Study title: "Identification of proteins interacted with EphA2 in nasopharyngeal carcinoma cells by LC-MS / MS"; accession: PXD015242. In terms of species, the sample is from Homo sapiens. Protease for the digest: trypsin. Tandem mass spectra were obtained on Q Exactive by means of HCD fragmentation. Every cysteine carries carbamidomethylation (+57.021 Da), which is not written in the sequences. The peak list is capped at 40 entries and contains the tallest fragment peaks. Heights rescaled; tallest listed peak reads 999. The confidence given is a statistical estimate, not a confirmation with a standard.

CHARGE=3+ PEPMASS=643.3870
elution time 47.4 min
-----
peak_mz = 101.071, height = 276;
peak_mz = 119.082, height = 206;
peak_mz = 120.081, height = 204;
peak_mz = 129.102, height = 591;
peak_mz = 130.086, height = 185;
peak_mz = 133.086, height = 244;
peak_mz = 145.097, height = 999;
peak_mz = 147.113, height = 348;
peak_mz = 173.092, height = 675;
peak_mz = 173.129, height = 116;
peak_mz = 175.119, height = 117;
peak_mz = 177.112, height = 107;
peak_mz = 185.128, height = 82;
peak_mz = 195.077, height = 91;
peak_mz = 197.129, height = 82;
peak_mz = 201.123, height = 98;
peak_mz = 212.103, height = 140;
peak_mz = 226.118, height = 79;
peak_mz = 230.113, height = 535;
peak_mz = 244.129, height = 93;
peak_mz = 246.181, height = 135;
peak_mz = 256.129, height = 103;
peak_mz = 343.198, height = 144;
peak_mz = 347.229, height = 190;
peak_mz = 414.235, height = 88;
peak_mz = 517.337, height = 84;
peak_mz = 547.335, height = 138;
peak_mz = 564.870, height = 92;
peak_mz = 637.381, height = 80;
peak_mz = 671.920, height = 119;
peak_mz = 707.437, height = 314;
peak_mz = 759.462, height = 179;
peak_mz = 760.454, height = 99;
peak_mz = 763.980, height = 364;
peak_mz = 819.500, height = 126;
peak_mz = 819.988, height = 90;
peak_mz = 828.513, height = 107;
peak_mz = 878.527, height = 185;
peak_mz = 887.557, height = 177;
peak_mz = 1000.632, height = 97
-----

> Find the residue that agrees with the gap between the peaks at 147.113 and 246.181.
Difference 99.068, in line with valine (V) (residue mass 99.068).

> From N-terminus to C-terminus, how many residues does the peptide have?
It contains 18 residues.

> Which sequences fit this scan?
TATQLAVN[Deamidated]KIKEIAVTVK
Certainty: almost certain

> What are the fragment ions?
145.097 = a2+, 173.092 = b2+, 129.102 = y1-H2O+, 230.113 = internal TQ, 763.980 = y14++, 147.113 = y1+, 707.437 = y13++, 101.071 = Q immonium, 347.229 = y3+, 878.527 = y16++, 130.086 = y1-NH3+, 759.462 = y7+, 887.557 = y8+, 343.198 = internal TQL, 212.103 = internal TQ-H2O, 246.181 = y2+, 819.500 = y15-NH3++, 671.920 = y12++, 173.129 = internal VT-CO, 256.129 = b3-H2O+, 201.123 = internal VT, 1000.632 = y9+, 244.129 = internal N[Deamidated]K, 564.870 = y10++, 414.235 = internal ATQL, 517.337 = y5+, 185.128 = internal LA, 637.381 = precursor-H2O+++

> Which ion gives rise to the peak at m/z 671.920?
m/z 671.920 represents y12++, namely the last 12 residues (VNKIKEIAVTVK), charge 2+.